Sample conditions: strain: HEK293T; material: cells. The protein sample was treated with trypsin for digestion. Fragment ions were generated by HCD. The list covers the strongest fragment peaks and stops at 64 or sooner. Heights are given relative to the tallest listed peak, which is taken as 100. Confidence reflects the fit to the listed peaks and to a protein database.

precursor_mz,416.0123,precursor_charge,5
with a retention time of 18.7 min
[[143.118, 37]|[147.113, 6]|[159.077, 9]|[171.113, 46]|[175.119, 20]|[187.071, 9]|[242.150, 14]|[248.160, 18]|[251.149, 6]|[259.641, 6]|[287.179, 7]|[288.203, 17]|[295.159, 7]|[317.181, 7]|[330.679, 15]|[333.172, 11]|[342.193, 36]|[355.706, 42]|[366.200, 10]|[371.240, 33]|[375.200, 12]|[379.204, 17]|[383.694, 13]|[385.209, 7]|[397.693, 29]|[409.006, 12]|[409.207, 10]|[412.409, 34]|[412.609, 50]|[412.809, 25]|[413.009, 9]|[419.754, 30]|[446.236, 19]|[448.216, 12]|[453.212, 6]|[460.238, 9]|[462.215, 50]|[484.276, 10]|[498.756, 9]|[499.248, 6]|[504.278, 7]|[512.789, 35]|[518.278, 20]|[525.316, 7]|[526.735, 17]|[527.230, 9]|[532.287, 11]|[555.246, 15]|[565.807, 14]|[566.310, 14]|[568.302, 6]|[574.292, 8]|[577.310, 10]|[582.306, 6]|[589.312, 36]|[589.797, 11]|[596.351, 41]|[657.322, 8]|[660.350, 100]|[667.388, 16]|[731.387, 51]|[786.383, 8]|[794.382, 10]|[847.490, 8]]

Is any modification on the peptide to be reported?
No modifications to list.

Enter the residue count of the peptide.
16 residues in total.

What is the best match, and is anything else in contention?
HLREEEEEGEKHRELR (confidence 0.99)

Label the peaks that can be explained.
{"b7²⁺": 462.215, "prec-NH3⁵⁺": 412.609, "y5²⁺": 355.706, "y8³⁺": 342.193, "y8²⁺": 512.789, "prec-H2O⁵⁺": 412.409, "y6²⁺": 419.754, "b6²⁺": 397.693, "prec-NH3⁵⁺ 13C": 412.809, "b4-H2O": 518.278, "y1": 175.119, "y2": 288.203, "b8²⁺": 526.735, "b9²⁺": 555.246, "b5²⁺": 333.172, "y7²⁺": 484.276, "y9²⁺": 577.310, "b6": 794.382, "prec-NH3⁵⁺ 13C2": 413.009, "internal-EG-CO": 159.077, "internal-EG": 187.071, "y9³⁺": 385.209, "y4²⁺": 287.179, "y9-H2O²⁺": 568.302, "b2": 251.149, "b7-H2O²⁺": 453.212}
Likely co-fragmented peptide: VAAAM(ox)PVR [z=2] - b2 171.113, b3 242.150, y3 371.240, y5 589.312, y6 660.350, y7 731.387